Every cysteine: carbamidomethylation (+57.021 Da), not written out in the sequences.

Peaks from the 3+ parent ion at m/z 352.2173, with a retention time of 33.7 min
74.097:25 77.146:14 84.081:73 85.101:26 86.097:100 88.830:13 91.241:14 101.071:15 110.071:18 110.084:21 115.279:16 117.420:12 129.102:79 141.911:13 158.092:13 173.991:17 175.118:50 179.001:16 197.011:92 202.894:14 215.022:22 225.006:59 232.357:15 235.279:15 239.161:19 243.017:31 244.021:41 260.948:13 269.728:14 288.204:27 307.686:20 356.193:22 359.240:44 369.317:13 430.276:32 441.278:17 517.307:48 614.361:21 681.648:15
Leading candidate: LKQAPSAALR (98%)
Modified residues: none
Calculated mass: 1053.6295 Da
Precursor mass error: +0.6 ppm
Share of listed intensity explained: 41%
Neutral mass: 1053.630 Da
Identified fragments: y1 at 175.118, y2 at 288.204, y3 at 359.240, y4 at 430.276, y5 at 517.307, y6 at 614.361, y6++ at 307.686, b4 at 441.278, y1-NH3 at 158.092, Imm-K-NH3 at 84.081, Imm-L/I at 86.097, Imm-Q at 101.071

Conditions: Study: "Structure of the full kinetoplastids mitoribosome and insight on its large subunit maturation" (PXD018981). Species in the dataset: Leishmania tarentolae and Trypanosoma cruzi cruzi. The proteins had been digested by trypsin. Data acquired on Q Exactive.